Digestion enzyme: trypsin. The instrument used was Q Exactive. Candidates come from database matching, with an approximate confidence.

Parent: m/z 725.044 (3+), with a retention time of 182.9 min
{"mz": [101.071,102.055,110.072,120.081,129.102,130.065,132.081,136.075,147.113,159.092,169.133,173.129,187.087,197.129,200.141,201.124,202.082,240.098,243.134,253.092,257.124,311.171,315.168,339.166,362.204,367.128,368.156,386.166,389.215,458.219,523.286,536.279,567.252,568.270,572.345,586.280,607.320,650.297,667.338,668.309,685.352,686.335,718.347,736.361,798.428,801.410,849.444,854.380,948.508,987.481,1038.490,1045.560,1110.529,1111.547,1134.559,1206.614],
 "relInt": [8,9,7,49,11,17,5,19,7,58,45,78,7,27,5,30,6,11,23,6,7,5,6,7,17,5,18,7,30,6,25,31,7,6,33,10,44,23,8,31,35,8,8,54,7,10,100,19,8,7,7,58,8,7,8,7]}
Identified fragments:
y1 +K: 147.113
y4 +GNA: 389.215
y5 +F: 536.279
y6 +A: 607.320
y7 +E: 736.361
y8 +L: 849.444
y9 +V: 948.508
y10 +P: 1045.560
y10(2+): 523.286
b2 +TV: 201.124
b4 +EQ: 458.219
b5 +Q: 586.280
b6 +V: 685.352
b7 +L: 798.428
y1-H2O: 129.102
y3-NH3: 315.168
y7-H2O: 718.347
b5-H2O: 568.270
b6-H2O: 667.338
b10-H2O: 1110.529
b10-NH3: 1111.547
a2: 173.129
internal PV-CO: 169.133
internal PV: 197.129
internal SN: 202.082
internal LE: 243.134
internal QQ: 257.124
internal NPV: 311.171
internal EQQ-H2O: 368.156
internal EQQ: 386.166
imm. Q: 101.071
imm. E: 102.055
imm. F: 120.081
Interpretation: TVEQQVLESNPVLEAFGNAK
Estimated probability: 99%
PTMs: none | Bonds covered: 13 of 19 | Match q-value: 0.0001 | Stretches of unproven order: T1-V2, E3-Q4, E8-N10, G17-A19